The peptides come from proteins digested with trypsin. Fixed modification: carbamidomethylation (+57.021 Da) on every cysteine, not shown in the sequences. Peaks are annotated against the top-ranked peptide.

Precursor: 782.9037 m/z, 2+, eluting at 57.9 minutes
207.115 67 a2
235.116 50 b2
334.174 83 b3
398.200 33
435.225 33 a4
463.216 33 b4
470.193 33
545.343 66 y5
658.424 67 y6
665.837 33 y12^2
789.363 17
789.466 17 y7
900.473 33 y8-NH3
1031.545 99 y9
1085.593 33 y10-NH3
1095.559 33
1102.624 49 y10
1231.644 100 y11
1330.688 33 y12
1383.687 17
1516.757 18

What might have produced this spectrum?
AYVEANQMLGDLIK
Match probability: 0.99